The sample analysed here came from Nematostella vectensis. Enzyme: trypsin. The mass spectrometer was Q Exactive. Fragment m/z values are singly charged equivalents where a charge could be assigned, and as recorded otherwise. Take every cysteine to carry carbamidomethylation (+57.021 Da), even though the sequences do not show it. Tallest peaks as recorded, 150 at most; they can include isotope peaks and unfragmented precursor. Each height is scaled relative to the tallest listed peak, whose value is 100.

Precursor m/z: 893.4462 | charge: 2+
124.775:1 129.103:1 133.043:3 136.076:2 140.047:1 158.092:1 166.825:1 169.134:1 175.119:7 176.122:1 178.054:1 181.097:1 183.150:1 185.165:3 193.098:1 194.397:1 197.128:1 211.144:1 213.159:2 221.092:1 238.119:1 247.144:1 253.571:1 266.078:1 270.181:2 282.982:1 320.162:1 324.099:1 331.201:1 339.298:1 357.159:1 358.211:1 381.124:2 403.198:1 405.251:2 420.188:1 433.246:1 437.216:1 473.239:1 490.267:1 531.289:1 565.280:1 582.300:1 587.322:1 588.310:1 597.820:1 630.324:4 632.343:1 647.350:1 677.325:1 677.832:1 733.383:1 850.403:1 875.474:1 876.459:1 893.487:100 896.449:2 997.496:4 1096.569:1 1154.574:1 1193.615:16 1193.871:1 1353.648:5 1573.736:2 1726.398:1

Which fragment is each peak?
175.119 y1 +R
531.289 y4 +LNE
632.343 y5 +T
733.383 y6 +T
896.449 y7 +Y
997.496 y8 +T
1096.569 y9 +V
1193.615 y10 +P
1353.648 y11 +C
677.325 y11 2+
1573.736 y13 +GY
213.159 b2 +LV
270.181 b3 +G
433.246 b4 +Y
158.092 y1-NH3
588.310 y10-H2O 2+
185.165 a2
405.251 a4
169.134 int PV-CO
193.098 int GY-CO
197.128 int PV
221.092 int GY
320.162 int VGY
324.099 int YC
357.159 int CPV
381.124 int GYC
133.043 C(cam) immonium
136.076 Y immonium
176.122 y1 isotope
677.832 y11 2+ isotope

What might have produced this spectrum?
1. LVGYCPVTYTTLNER: high, 99%

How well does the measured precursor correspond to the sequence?
Calculated m/z 893.4456 implies an error of +0.6 ppm.

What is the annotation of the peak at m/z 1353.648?
Peak at m/z 1353.648, assigned y11: the last 11 residues (CPVTYTTLNER), charge 1+.

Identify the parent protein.
Vitellogenin (NEMVEDRAFT_v1g205229, A7S177), residues 231 to 245.